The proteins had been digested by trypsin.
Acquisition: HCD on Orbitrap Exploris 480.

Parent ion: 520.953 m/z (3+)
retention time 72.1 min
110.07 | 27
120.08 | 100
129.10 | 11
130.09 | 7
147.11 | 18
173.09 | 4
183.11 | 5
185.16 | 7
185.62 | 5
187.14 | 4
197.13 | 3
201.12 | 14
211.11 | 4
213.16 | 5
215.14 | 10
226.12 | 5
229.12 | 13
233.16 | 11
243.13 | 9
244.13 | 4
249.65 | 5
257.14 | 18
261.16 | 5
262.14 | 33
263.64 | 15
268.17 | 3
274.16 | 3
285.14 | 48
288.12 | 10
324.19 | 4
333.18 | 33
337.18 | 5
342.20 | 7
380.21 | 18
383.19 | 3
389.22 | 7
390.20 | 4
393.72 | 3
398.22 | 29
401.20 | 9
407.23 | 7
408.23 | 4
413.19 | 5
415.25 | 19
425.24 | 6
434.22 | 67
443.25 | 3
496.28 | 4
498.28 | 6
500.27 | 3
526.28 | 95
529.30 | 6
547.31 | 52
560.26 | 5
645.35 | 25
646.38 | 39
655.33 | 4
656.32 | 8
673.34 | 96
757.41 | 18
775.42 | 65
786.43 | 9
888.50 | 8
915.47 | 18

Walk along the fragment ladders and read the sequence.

The precursor is at m/z 520.953, its charge is 3+, and its neutral mass is 1559.837 Da.

The y-ion series, read from the C-terminus, with a start of 19.018 (water plus a proton):
y1 147.11: +128.09 = K
y2 262.14: +115.03 = D
y3 333.18: +71.04 = A
y4 434.22: +101.04 = T
y5 547.31: +113.09 = L/I
y6 646.38: +99.07 = V
y7 775.42: +129.04 = E
y8 888.50: +113.08 = L/I
Whole peptide (MH+) minus the last y ion: 672.34 = an open gap

Reading the b ions from the N-terminus, with a proton (1.007) as the start:
b2 285.14: +284.13 = a gap that could be F + H
b3 398.22: +113.08 = L/I
b4 526.28: +128.06 = Q
b5 673.34: +147.06 = F
b6 786.43: +113.09 = L/I
b7 915.47: +129.04 = E

That gives {284.13}LQFLEVLTADK; these steps do not settle the rest. Read L as L or I.

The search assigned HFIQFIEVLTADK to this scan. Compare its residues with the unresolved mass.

284.13 = HF (calculated 284.127)
The whole peptide comes to 1559.835 Da, against 1559.837 measured.

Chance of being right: 99%
Assignments:
  120.08 imm F
  673.34 b5
  526.28 b4
  434.22 y4
  775.42 y7
  547.31 y5
  285.14 b2
  646.38 y6
  262.14 y2
  333.18 y3
  398.22 b3
  110.07 imm H
  645.35 a5
  757.41 y7-H2O
  915.47 b7
  380.21 b3-H2O
  147.11 y1
  257.14 a2
  263.64 b4 2+
  201.12 internal EV-CO
  229.12 internal EV
  129.10 y1-H2O
  233.16 internal FI-CO
  215.14 internal LT
  288.12 internal TAD
  243.13 internal IE
  786.43 b6
  401.20 internal LTAD
  888.50 y8
  656.32 b5-NH3
  342.20 internal IEV
  185.16 internal VL-CO
  389.22 internal FIQ
  130.09 y1-NH3
  498.28 a4
  529.30 y5-H2O
  213.16 internal VL
  261.16 internal FI
  187.14 internal LT-CO
  324.19 internal IEV-H2O
  655.33 b5-H2O
  244.13 y2-H2O
  173.09 internal TA
  390.20 internal FIE
  211.11 internal EV-H2O
  197.13 internal LT-H2O
  393.72 b6 2+
  443.25 internal EVLT
  274.16 y5 2+